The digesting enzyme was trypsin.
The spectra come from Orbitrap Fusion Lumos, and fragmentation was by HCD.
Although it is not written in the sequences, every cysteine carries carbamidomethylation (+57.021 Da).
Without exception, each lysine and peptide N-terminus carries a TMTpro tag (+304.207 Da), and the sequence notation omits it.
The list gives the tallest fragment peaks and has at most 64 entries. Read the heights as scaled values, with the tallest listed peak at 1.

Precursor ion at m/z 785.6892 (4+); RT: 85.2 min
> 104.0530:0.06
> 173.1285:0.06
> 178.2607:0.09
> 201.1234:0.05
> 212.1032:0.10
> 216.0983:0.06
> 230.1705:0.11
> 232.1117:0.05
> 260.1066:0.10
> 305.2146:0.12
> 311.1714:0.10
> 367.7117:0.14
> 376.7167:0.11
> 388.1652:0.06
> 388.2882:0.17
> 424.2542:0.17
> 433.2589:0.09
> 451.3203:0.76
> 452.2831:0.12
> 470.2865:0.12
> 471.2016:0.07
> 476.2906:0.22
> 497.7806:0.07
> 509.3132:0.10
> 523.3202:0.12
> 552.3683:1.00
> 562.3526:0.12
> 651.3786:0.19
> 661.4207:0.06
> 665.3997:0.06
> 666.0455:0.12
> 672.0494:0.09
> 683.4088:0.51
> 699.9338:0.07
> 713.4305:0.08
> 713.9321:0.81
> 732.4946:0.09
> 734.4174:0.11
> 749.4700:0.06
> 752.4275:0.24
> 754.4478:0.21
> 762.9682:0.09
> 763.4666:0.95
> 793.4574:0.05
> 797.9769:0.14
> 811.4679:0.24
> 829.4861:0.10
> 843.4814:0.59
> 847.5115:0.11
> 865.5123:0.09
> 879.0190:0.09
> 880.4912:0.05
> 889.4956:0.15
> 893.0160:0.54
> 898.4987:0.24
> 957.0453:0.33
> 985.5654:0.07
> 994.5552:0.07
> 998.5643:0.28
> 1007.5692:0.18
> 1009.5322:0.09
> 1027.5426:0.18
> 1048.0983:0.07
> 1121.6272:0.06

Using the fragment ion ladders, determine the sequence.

Precursor: m/z 785.6892; charge: 4+; neutral mass: 3138.728 Da.

y series, C-terminal residue first, counted from water plus a proton (19.018):
y1 451.3203: +432.3025 = K(+304.21)
y2 552.3683: +101.0480 = T
y3 683.4088: +131.0405 = M
y4 754.4478: +71.0390 = A
y5 811.4679: +57.0201 = G
y6 898.4987: +87.0308 = S
y7 1027.5426: +129.0439 = E
From the last y ion up to MH+: 2112.19 = residues not identified by this step

In the b series, reading runs from the N-terminus and begins at a proton (1.007):
b1 452.2831: +451.2758 = F with the terminal +304.21
b2 523.3202: +71.0371 = A
b3 651.3786: +128.0584 = Q
b4 752.4275: +101.0489 = T
b5 865.5123: +113.0848 = L/I
b6 994.5552: +129.0429 = E

From b 994.5552, y 1027.5426 and the neutral mass: 1118.64 = residues not identified by this step

From these steps alone: FAQTLE(1118.64 Da)ESGAMTK. Each L may be isoleucine.

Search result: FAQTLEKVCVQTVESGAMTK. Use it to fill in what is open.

1118.64: K[TMTpro]VC[Carbamidomethyl]VQTV, 1118.644 by calculation
Its calculated mass is 3138.724 Da, and the precursor gives 3138.728.

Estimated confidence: secure, 99%
Fragment matches: 104.0530 [immonium M], 173.1285 [TV-CO internal], 201.1234 [TV internal], 216.0983 [SGA internal], 232.1117 [VC-CO internal], 260.1066 [VC internal], 305.2146 [tag ion], 388.1652 [CVQ internal], 451.3203 [y(1)], 452.2831 [b(1)], 523.3202 [b(2)], 552.3683 [y(2)], 562.3526 [EK internal], 651.3786 [b(3)], 661.4207 [EKV internal], 665.3997 [y(3)-H2O], 683.4088 [y(3)], 713.9321 [b(7)++], 734.4174 [b(4)-H2O], 752.4275 [b(4)], 754.4478 [y(4)], 763.4666 [b(8)++], 793.4574 [y(5)-H2O], 811.4679 [y(5)], 843.4814 [b(9)++], 865.5123 [b(5)], 880.4912 [y(6)-H2O], 893.0160 [b(10)++], 898.4987 [y(6)], 957.0453 [b(11)++], 994.5552 [b(6)], 998.5643 [b(12)-H2O++], 1007.5692 [b(12)++], 1009.5322 [y(7)-H2O], 1027.5426 [y(7)], 1048.0983 [b(13)-H2O++], 1121.6272 [b(14)++]